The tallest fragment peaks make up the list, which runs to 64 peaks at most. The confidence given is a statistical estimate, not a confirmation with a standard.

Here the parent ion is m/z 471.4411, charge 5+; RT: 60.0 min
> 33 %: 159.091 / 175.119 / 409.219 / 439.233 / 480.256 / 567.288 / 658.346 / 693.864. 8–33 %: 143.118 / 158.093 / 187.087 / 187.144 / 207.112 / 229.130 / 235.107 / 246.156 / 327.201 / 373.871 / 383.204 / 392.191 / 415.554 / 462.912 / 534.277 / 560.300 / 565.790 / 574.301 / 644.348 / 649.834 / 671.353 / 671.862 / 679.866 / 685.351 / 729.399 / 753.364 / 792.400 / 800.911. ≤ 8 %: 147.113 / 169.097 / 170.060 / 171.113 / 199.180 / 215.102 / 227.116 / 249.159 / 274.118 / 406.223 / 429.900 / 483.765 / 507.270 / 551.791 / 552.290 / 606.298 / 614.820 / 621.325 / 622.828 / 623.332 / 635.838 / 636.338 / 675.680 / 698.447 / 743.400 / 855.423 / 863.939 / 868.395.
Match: SRPRRETTYPAAVDWSAYAR, very high, 99%
Modifications: none | Error: -1.4 ppm | Protein match: CN hydrolase domain-containing protein (A0A9L0RVT4) | Protein's organism: Equus caballus
Matched peaks: 143.118 (int AV-CO), 158.093 (y1-NH3), 159.091 (immonium W), 169.097 (int PA), 171.113 (int AV), 175.119 (y1), 207.112 (int AY-CO), 215.102 (int VD), 227.116 (b2-NH3), 229.130 (y2-NH3), 235.107 (int AY), 246.156 (y2), 274.118 (int WS), 327.201 (b5²⁺), 383.204 (b9³⁺), 392.191 (y3-NH3), 409.219 (y3), 415.554 (b10³⁺), 439.233 (b11³⁺), 462.912 (b12³⁺), 480.256 (y4), 483.765 (b8-H2O²⁺), 534.277 (b14³⁺), 565.790 (b9-NH3²⁺), 567.288 (y5), 574.301 (b9²⁺), 622.828 (b10²⁺), 623.332 (b10²⁺ 13C), 649.834 (b11-NH3²⁺), 658.346 (b11²⁺), 685.351 (b12-NH3²⁺), 693.864 (b12²⁺), 743.400 (b13²⁺), 753.364 (y6), 792.400 (b14-NH3²⁺), 800.911 (b14²⁺), 868.395 (y7)

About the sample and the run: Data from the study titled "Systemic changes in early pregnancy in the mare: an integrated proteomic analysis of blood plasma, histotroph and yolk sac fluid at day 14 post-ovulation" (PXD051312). Derived from Equus caballus. Protein cleavage by trypsin. Fragmentation: HCD.